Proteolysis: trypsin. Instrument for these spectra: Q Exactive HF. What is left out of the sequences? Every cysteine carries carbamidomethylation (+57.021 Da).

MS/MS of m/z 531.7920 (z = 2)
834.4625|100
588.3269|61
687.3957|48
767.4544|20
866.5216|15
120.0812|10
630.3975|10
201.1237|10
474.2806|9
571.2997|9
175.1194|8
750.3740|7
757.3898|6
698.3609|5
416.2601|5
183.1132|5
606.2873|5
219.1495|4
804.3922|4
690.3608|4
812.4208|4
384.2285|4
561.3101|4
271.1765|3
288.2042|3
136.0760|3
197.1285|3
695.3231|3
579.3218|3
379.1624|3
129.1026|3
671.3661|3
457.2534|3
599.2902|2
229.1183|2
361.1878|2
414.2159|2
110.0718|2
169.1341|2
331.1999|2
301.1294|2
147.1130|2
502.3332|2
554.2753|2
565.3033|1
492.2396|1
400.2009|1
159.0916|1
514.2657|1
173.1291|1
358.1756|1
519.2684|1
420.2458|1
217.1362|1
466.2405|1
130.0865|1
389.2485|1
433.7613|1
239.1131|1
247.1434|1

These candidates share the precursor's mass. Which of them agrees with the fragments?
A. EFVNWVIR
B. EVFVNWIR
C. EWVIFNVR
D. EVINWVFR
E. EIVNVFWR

B.

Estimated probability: 99%
What each peak is: 834.4625 y6, 588.3269 y4, 687.3957 y5, 120.0812 F immonium, 201.1237 a2, 474.2806 y3, 571.2997 y4-NH3, 175.1194 y1, 219.1495 internal VF-CO, 271.1765 y2-NH3, 288.2042 y2, 229.1183 b2, 361.1878 internal FVN, 414.2159 internal NWI, 301.1294 internal NW, 400.2009 internal VNW, 159.0916 W immonium, 358.1756 b3-H2O, 247.1434 internal VF